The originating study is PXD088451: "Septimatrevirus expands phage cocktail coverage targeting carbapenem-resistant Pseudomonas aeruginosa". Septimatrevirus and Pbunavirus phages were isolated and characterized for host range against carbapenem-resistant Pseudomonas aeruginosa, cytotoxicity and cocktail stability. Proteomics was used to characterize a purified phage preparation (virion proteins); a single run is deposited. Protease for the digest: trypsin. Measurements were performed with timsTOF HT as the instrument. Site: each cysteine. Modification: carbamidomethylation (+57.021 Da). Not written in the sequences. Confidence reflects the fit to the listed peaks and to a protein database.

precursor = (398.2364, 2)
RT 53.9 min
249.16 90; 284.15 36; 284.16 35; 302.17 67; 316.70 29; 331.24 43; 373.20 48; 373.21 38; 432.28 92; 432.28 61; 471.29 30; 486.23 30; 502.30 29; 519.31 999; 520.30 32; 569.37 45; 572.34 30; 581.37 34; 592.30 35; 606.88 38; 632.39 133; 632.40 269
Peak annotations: 331.24 = y(3), 432.28 = y(4), 519.31 = y(5), 632.40 = y(6), 316.70 = y(6)++, 502.30 = y(5)-NH3, 249.16 = a(2), 284.16 = internal LST-H2O, 302.17 = internal LST, 373.21 = internal STLA
Sequence: YLSTLAK (prob. 0.98)
Monoisotopic mass: 794.4538 Da
Precursor error: +5.6 ppm
Backbone bonds with an ion: 4 of 6
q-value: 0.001
Source protein: Internal (Core) protein (A0A6M4B765)
Residues: 214-220
Neutral mass: 794.458 Da
Specificity: one end was not made by the enzyme
Residues whose order the peaks leave open: L5-K7